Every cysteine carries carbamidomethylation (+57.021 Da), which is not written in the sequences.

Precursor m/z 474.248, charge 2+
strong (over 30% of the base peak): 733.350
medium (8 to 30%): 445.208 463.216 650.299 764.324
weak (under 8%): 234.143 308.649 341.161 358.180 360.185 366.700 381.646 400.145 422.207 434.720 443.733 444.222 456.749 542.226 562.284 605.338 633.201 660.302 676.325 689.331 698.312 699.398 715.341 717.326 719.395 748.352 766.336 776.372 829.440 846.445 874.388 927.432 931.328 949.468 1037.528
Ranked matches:
1. TLGNVNDSK (prob. 0.99)
Mods: none
Calculated mass: 946.4720 Da
Measured neutral mass: 946.481 Da
Matched peaks: 733.350 = y7, 463.216 = y4, 445.208 = y4-18, 562.284 = y5, 676.325 = y6, 846.445 = y8, 715.341 = y7-18, 234.143 = y2

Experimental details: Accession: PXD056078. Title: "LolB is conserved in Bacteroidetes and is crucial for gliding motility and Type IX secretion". Organism: Flavobacterium johnsoniae. The proteins underwent trypsin digestion. The spectra were recorded on timsTOF Pro.